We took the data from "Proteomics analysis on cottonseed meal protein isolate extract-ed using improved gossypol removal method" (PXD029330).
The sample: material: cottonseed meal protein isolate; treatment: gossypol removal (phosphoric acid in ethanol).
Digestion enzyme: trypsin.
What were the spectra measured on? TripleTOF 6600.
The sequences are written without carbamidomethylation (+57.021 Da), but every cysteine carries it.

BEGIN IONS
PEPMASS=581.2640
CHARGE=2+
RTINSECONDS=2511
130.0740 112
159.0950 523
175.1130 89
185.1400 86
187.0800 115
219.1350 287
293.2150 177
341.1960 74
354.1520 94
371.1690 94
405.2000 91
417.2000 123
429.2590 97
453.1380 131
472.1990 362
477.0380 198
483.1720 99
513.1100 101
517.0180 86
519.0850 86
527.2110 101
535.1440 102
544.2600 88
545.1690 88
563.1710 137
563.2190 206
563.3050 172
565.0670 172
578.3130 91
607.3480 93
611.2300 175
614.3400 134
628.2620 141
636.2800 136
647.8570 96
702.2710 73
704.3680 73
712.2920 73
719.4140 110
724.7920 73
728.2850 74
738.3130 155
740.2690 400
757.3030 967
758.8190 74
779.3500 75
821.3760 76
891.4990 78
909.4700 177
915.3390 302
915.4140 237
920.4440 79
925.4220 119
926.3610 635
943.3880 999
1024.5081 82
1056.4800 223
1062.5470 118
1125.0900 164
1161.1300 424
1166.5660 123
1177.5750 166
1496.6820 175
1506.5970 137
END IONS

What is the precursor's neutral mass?
A neutral mass of 1160.513 Da follows from (m/z − 1.00728) × 2.

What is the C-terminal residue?
Serine, symbol S.

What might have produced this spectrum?
QAGNEGAEWIS
Estimated probability: 95%
Lower-ranked matches: none close

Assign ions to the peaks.
219.1350: y2, 371.1690: b4, 611.2300: b7-NH3, 628.2620: b7, 757.3030: b8, 926.3610: b9-NH3, 943.3880: b9, 1056.4800: b10

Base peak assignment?
You are looking at b9 at m/z 943.3880, which corresponds to the first 9 residues (QAGNEGAEW), charge 1+.